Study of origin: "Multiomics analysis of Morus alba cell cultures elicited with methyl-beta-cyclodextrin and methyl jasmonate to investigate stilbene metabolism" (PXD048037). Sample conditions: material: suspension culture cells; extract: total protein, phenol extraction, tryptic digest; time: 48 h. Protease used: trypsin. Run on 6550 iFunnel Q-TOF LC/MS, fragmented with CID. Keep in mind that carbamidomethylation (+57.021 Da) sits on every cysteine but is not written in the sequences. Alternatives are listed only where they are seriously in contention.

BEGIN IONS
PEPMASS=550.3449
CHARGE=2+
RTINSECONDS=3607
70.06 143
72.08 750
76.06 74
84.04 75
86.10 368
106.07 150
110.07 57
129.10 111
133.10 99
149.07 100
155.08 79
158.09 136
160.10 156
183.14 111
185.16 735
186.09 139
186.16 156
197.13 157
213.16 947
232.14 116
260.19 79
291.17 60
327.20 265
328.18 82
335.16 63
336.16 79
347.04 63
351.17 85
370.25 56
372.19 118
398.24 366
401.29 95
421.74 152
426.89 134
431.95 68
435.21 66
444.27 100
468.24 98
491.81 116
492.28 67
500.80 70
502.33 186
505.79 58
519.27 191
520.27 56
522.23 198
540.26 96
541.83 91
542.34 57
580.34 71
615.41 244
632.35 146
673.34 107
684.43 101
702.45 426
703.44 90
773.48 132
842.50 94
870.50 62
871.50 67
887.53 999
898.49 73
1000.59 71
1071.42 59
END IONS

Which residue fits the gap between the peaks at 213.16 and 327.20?
The peaks are 114.04 apart, matching asparagine (N) with residue mass 114.04.

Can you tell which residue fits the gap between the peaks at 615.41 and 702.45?
A gap of 87.04 fits serine (S), residue mass 87.03.

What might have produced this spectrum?
  VINASLTLIR (confidence 99%)

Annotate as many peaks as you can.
{"y3 +LIR": 401.29, "y4 +T": 502.33, "y5 +L": 615.41, "y6 +S": 702.45, "y7 +A": 773.48, "y8 +N": 887.53, "y8^2": 444.27, "b2 +VI": 213.16, "b3 +N": 327.20, "b4 +A": 398.24, "y1-NH3": 158.09, "y6-H2O": 684.43, "y8-NH3": 870.50, "y9-H2O^2": 491.81, "b5-NH3": 468.24, "b6-H2O": 580.34, "a2": 185.16, "parent-NH3^2": 541.83, "internal NA": 186.09, "immonium V": 72.08, "immonium L/I": 86.10, "y8-NH3 13C": 871.50}

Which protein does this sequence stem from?
arginase (L484_025588, W9RJ66, Morus notabilis), residues 34 to 43.

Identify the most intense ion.
m/z 887.53 is assigned as y8, that is, the last 8 residues (NASLTLIR), charge 1+.

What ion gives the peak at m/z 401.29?
m/z 401.29 corresponds to y3, i.e. the last 3 residues (LIR), charge 1+.